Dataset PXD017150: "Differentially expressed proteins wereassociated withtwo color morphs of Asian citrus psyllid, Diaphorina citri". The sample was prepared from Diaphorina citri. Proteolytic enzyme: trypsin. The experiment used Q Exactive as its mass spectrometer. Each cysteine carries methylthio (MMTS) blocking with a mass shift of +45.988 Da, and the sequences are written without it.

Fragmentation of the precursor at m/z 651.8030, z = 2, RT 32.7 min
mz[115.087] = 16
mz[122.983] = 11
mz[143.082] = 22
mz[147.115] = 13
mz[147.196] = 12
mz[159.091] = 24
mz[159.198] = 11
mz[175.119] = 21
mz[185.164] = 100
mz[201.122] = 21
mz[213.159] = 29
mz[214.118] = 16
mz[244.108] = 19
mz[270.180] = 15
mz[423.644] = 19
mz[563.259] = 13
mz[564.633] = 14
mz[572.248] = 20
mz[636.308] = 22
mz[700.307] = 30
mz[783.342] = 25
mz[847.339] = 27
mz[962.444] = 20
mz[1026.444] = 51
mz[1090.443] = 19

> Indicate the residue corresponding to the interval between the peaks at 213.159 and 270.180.
The residue mass of glycine (G) is 57.021, which matches the gap of 57.021.

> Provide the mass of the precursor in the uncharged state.
Take the m/z, subtract 1.00728, multiply what remains by 2, and you get 1301.591 Da.

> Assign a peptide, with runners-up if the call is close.
IVGWM(ox)QSYM(ox)R
Confidence in the match: 0.99
Alternatives: none

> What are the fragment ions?
a2+ 185.164
y8-CH4SO+ 1026.444
y5+ 700.307
b2+ 213.159
y6+ 847.339
y6-CH4SO+ 783.342
imm(W) 159.091
y5-CH4SO+ 636.308
y1+ 175.119
y4+ 572.248
internal GW 244.108
y8+ 1090.443
b3+ 270.180

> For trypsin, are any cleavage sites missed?
Zero missed sites.